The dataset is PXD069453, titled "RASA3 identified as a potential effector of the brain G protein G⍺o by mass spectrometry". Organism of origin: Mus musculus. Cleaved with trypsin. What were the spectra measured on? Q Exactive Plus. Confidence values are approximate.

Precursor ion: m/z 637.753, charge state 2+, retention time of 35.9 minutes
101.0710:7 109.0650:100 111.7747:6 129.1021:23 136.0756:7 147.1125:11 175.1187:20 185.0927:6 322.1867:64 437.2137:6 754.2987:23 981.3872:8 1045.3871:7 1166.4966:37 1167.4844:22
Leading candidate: QTGSM(ox)DSDDFR
ID confidence: high, 99%
Could also be: n/a
Modifications: oxidation on M5
Molecular formula: C49H75N15O23S
Theoretical neutral mass: 1273.4881 Da
Intensity explained: 39%
Backbone bonds with an ion: 5 of 10
Observed mass: 1273.491 Da
Order not fixed by the main ion series: Q1-T2, G3-M5, D6-D8
Peak labels: 101.0710 a1; 175.1187 y1; 322.1867 y2; 437.2137 y3; 754.2987 y6; 981.3872 y9-CH4SO; 1045.3871 y9